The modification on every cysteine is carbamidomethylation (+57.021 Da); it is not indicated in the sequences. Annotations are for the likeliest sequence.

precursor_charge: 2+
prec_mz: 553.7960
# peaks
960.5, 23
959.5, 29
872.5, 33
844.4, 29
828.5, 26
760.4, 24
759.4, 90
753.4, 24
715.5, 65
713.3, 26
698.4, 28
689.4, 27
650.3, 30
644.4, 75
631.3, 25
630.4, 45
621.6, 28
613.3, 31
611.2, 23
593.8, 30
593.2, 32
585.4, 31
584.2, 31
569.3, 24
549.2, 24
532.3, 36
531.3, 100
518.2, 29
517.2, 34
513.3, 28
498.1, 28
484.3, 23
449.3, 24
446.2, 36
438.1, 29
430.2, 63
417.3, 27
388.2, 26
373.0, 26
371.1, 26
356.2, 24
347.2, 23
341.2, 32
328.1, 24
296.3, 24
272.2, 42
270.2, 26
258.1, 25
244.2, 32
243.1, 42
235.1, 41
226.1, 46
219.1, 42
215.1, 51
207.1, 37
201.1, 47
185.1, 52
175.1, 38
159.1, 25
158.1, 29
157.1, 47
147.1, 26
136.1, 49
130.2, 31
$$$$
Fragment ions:
y1 147.1
a2 207.1
b2 235.1
y2-NH3 258.1
y4 517.2
y5 630.4
y6 759.4
y6 isotope 760.4
y7 872.5
y8 959.5
Best match: FSIEINQQK (prob. 99%)
Modified residues: none | Monoisotopic mass: 1105.5768 Da | Precursor mass error: +0.6 ppm | Bonds covered: 6 of 8 | From protein: histidine kinase (Tery_4749, Q10VL9) | Taxon: Trichodesmium erythraeum | Order taken from the database: N6-Q8

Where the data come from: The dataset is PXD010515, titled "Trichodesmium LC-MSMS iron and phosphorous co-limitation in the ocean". Source organism: Trichodesmium erythraeum IMS101. Sample conditions: strain: IMS101. Proteins were subjected to digestion with trypsin. Analysis was carried out on Orbitrap Fusion. MS2 resolution: low (0.5 m/z tolerance).